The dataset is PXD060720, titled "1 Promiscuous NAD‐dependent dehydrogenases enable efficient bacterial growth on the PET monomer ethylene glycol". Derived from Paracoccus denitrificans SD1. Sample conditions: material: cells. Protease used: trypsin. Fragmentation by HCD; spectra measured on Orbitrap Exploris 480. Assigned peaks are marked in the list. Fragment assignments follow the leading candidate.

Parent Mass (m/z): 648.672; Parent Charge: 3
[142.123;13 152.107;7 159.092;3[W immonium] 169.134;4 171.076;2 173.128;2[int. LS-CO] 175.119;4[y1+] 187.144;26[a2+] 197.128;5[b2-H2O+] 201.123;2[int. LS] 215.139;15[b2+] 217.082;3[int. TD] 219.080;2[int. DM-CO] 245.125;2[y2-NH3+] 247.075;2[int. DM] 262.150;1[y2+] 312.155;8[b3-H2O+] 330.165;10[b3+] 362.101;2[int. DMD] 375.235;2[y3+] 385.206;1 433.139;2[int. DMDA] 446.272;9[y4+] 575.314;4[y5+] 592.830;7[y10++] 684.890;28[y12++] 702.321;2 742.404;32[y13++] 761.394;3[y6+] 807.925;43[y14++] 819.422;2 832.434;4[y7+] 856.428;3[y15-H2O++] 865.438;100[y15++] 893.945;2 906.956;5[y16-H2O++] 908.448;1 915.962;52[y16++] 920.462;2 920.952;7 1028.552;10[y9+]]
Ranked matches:
- LTDMDAIRPVAWEALSR, probability 99%
Modifications: none
Chemical formula: C85H138N24O26S
Precursor neutral mass: 1942.994 Da
Order not shown by the fragments: A6-I7, P9-V10